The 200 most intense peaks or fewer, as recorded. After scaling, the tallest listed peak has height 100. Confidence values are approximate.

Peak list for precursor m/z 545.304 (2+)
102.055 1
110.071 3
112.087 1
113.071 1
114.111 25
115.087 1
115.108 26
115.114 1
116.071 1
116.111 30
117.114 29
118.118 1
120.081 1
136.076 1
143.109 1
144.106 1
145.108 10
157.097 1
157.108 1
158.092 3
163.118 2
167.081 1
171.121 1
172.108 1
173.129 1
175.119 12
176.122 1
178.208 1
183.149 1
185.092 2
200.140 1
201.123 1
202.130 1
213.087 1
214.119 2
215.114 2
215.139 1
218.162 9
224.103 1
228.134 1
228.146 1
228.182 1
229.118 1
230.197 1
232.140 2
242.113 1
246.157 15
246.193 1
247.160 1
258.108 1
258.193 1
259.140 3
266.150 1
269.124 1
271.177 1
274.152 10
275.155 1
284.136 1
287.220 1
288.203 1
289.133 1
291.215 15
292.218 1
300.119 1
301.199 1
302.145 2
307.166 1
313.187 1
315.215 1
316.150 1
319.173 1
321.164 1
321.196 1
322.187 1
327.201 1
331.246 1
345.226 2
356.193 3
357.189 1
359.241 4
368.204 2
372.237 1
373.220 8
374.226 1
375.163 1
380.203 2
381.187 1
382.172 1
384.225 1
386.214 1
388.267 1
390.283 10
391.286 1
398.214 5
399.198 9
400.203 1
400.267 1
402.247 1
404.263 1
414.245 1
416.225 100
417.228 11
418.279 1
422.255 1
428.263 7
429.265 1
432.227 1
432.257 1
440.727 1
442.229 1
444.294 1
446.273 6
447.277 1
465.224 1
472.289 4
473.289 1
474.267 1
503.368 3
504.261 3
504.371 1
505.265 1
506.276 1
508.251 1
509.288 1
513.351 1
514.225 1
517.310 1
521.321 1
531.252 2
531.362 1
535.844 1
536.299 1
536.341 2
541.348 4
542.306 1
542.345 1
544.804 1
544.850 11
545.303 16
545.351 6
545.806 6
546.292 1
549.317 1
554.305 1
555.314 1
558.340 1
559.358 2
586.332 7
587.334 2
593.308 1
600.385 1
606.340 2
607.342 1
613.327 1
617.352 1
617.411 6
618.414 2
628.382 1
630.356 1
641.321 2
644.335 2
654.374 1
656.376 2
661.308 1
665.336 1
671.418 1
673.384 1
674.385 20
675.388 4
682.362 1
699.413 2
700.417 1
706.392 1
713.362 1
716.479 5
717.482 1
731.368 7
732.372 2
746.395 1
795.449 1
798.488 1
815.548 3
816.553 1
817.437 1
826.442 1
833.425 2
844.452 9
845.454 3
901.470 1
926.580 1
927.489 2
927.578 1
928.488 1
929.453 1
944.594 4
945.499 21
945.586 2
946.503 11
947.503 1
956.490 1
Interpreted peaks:
175.119  y1
232.140  y2
319.173  y3
416.225  y4
531.252  y5
644.335  y6
731.368  y7
844.452  y8
246.157  b1
359.241  b2
446.273  b3
559.358  b4
674.385  b5
157.108  y1-H2O
158.092  y1-NH3
215.114  y2-NH3
302.145  y3-NH3
398.214  y4-H2O
399.198  y4-NH3
514.225  y5-NH3
713.362  y7-H2O
826.442  y8-H2O
428.263  b3-H2O
541.348  b4-H2O
656.376  b5-H2O
218.162  a1
331.246  a2
418.279  a3
531.362  a4
536.299  precursor-H2O++
545.303  precursor++
157.097  int. PS-CO
167.081  int. PS-H2O
173.129  int. LS-CO
185.092  int. PS
201.123  int. LS
213.087  int. DP
224.103  int. PSG-H2O
229.118  int. LD
242.113  int. PSG
300.119  int. DPS
316.150  int. SLD
112.087  immonium R-NH3
145.108  intact tag
114.111  reporter
115.108  reporter
115.114  reporter
116.111  reporter
117.114  reporter
118.118  reporter 13C
176.122  y1 13C
247.160  b1 13C
400.203  y4-NH3 13C
417.228  y4 13C
429.265  b3-H2O 13C
447.277  b3 13C
545.806  precursor++ 13C
675.388  b5 13C
732.372  y7 13C
845.454  y8 13C
Peptide call: [iTRAQ4plex]-TLSLDPSGR [secure, 99%]
Mods: an iTRAQ 4-plex tag on the N-terminus
Formula: C43[13C]3H80N13[15N]O16
Monoisotopic mass: 1088.5948 Da
Intensity explained: 62%
Neutral mass: 1088.593 Da
Stretches of unproven order: none

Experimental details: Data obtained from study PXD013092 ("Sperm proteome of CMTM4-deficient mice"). Taxon: Mus musculus. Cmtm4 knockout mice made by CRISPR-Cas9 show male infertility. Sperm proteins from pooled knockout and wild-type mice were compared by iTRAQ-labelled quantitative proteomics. Sample details: material: sperm; itraq mix: Cmtm4 knockout and wild type. enzyme=trypsin. For these measurements the instrument was Q Exactive.